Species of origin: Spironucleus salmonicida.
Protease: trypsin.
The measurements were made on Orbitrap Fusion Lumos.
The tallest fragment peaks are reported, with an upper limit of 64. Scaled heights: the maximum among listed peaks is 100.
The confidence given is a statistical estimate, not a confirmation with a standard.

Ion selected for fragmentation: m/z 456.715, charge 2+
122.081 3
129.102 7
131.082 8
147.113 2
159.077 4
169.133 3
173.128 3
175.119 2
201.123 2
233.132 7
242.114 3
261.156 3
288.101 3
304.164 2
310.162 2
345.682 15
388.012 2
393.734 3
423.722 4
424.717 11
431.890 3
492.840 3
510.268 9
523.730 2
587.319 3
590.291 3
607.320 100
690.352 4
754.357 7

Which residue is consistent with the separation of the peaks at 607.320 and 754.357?
Spacing 147.037 -> methionine (M) with oxidation, residue mass 147.035.

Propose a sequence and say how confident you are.
SAM[Oxidation]PSTFR
P(correct): 95%
Lower-ranked matches: nothing close

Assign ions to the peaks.
131.082 = a2; 159.077 = b2; 175.119 = y1; 242.114 = b3-CH4SO; 288.101 = b3-H2O; 304.164 = y5++; 424.717 = parent-CH4SO++; 510.268 = y4; 590.291 = y5-NH3; 607.320 = y5; 754.357 = y6